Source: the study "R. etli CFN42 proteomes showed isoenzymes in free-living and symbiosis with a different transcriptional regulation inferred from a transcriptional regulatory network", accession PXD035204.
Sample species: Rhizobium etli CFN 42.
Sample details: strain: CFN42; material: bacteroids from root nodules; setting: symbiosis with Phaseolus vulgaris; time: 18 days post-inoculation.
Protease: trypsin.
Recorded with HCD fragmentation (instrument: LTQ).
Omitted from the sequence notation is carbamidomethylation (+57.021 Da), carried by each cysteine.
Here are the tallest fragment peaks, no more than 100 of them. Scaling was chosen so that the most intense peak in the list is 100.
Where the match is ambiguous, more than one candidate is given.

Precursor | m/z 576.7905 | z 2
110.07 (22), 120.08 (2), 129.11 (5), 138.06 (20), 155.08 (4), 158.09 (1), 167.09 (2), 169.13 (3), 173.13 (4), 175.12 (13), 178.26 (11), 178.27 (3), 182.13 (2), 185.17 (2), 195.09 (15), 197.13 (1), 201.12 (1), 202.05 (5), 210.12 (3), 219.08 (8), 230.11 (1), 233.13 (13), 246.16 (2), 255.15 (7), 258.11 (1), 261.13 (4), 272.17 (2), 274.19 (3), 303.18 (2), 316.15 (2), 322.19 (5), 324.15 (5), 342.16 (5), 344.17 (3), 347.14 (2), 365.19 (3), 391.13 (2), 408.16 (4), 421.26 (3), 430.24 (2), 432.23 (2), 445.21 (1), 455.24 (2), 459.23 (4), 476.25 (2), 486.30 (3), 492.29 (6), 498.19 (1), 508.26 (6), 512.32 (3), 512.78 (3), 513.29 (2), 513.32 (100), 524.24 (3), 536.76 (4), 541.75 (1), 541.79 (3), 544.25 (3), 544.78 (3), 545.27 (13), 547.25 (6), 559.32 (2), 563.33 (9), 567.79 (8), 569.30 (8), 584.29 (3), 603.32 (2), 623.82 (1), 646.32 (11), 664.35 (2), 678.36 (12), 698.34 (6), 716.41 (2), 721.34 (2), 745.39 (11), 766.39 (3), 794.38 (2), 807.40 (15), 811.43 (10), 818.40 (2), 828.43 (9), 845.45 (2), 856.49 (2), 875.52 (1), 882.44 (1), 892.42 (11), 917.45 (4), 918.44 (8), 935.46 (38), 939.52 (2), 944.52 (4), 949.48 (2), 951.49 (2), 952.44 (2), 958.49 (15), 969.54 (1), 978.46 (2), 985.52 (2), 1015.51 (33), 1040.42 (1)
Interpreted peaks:
175.12 → y1 +R
246.16 → y2 +A
569.30 → y4 +HW
698.34 → y5 +E
811.43 → y6 +L
958.49 → y7 +F
1015.51 → y8 +G
508.26 → y8 2+
195.09 → b2 +HG
342.16 → b3 +F
455.24 → b4 +L
584.29 → b5 +E
721.34 → b6 +H
978.46 → b8 +WA
158.09 → y1-NH3
324.15 → b3-H2O
445.21 → b7-H2O 2+
167.09 → a2
567.79 → p-H2O 2+
110.07 → H immonium
120.08 → F immonium
Assignment: HGFLEHWAR (99%)
Modified residues: none; Mass error: +3.5 ppm; Bond coverage: 8 of 8
Probably mixed in: AM(ox)QEDAAVFR, 2+, precursor 577.27. Ions: b2 219.08, y2 322.19, b3 347.14, y3 421.26, y4 492.29, y5 563.33, y6 678.36, y7 807.40, y8 935.46